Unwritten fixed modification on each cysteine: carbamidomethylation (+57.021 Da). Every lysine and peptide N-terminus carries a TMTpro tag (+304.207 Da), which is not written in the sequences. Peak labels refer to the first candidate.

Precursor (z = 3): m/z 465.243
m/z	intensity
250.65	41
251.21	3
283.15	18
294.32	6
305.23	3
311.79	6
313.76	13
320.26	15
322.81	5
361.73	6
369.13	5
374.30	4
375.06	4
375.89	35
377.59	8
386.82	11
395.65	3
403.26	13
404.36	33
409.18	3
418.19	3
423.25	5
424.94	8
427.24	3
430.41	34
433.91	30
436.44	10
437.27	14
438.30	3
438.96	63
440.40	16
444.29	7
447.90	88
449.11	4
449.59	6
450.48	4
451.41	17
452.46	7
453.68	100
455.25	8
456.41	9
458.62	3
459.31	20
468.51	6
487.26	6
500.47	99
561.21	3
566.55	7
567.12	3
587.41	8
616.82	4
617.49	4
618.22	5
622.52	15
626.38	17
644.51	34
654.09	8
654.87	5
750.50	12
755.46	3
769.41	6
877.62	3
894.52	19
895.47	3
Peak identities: 403.26 [y4], 500.47 [y5 +P], 250.65 [y5(2+)], 587.41 [y6 +S], 294.32 [y6(2+)], 644.51 [y7 +G], 322.81 [y7(2+)], 386.82 [y8(2+) +Q], 468.51 [b1 +Y], 622.52 [b3 +PG], 750.50 [b4 +Q], 375.89 [b4(2+)], 404.36 [b5(2+) +G], 894.52 [b6 +S], 447.90 [b6(2+)], 626.38 [y7-18], 313.76 [y7-18(2+)], 438.96 [b6-18(2+)], 440.40 [a1], 459.31 [precursor-18(3+)], 895.47 [b6+i]
Proposed peptides:
- YPGQGSPGGNR | 99%
Modified residues: only the fixed ones; Formula: C53[13C]7H93N17[15N]2O19

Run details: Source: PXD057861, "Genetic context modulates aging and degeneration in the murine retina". organism=Mus musculus. Proteomics part of a multi-omics study of retinal aging across nine genetically diverse mouse strains (C57BL/6J, 129S1/SvImJ, NZO/HlLtJ, WSB/EiJ, CAST/EiJ, PWK/PhJ, NOD/ShiLtJ, A/J, BALB/cJ) at 4, 12 and 18+ months in both sexes. Retinal samples were randomized into TMTpro 16-plex multiplexes with a pooled carrier channel, so each run mixes strains and ages. Digestion enzyme: trypsin. Spectra from Orbitrap Eclipse, fragmentation method CID. The fragment scans are low resolution (about ±0.5 m/z).